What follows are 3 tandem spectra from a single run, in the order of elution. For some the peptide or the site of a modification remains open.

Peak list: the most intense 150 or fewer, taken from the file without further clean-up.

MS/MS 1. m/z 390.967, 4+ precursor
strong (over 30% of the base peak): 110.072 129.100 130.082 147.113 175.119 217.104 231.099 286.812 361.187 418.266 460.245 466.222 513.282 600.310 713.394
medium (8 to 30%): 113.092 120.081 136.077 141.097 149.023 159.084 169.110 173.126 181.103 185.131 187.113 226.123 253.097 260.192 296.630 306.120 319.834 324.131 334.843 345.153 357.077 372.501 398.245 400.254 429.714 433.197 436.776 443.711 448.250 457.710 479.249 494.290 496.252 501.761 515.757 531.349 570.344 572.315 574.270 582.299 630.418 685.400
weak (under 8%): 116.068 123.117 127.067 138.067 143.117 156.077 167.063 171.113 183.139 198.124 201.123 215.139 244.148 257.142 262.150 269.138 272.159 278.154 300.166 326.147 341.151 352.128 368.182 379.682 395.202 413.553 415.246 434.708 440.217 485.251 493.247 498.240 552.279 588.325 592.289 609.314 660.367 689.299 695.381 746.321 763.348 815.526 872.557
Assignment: no confident match
Observed mass: 1559.839 Da

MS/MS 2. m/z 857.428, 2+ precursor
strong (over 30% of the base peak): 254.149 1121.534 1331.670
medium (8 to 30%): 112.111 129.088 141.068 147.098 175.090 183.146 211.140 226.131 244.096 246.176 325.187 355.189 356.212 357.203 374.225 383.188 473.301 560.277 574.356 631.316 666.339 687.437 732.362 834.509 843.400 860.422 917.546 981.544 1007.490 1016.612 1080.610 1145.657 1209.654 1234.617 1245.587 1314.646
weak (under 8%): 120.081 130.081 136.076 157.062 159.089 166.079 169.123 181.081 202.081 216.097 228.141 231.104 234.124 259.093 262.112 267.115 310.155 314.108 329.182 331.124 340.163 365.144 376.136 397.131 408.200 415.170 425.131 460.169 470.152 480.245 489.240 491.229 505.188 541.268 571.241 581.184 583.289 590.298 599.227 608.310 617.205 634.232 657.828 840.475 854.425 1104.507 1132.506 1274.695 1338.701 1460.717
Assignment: [Delta:H(2)C(2)]-GGLEPINFQTAADQAR, probability 0.85 or none of these, probability 0.15
Protein: Ovalbumin (SERPINB14, P01012) | Residues: 128-143 | Observed mass: 1712.841 Da
What each peak is: 1331.670: y12; 1121.534: y10; 254.149: b3; 1007.490: y9; 732.362: y7; 860.422: y8; 383.188: b4; 141.068: b2; 325.187: int(PIN); 666.339: y12^2; 631.316: y6; 1234.617: y11; 1314.646: y12-NH3; 560.277: y5; 843.400: y8-NH3; 489.240: y4; 657.828: y12-NH3^2; 1104.507: y10-NH3; 480.245: b5; 1460.717: y13; 120.081: imm F

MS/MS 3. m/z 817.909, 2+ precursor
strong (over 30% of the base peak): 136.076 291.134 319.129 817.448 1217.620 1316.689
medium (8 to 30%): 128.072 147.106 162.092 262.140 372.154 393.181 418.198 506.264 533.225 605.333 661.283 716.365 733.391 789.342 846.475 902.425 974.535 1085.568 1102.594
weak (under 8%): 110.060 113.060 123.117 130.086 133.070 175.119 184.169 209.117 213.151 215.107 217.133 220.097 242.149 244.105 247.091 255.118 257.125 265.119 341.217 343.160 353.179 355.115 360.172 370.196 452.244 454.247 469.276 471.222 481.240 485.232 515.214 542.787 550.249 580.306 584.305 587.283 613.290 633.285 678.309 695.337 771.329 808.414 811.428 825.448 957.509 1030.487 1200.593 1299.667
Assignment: [Delta:H(2)C(2)]-YEVDQQIQVLMDK, probability 0.85 or none of these, probability 0.15
Protein: Apolipoprotein B-100 (APOB, P04114) | Residues: 2348-2360 | Observed mass: 1633.803 Da
What each peak is: 319.129: b2; 291.134: a2; 136.076: imm Y; 1217.620: y10; 1316.689: y11; 506.264: y4; 846.475: y7; 789.342: b6; 393.181: y3; 733.391: y6; 262.140: y2; 605.333: y5; 533.225: b4; 162.092: a1; 1085.568: y9-NH3; 418.198: b3; 974.535: y8; 1102.594: y9; 716.365: y6-NH3; 661.283: b5; 902.425: b7; 372.154: int(DQQ); 341.217: int(IQV); 957.509: y8-NH3; 1200.593: y10-NH3; 485.232: int(DQQI); 471.222: int(VDQQ); 771.329: b6-H2O; 1299.667: y11-NH3; 242.149: int(QI); 130.086: y1-NH3; 343.160: int(VDQ); 257.125: int(QQ); 1030.487: b8; 469.276: int(QIQV); 515.214: b4-H2O; 633.285: a5

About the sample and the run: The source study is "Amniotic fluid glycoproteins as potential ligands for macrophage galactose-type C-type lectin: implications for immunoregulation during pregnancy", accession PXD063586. Origin (species): Homo sapiens. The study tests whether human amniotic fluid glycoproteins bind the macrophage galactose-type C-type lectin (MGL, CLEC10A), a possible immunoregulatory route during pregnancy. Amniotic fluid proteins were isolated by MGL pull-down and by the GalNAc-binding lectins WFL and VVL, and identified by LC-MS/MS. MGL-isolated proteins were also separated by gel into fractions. Sample details: material: amniotic fluid. Digest: trypsin. Recorded on Orbitrap Exploris 480.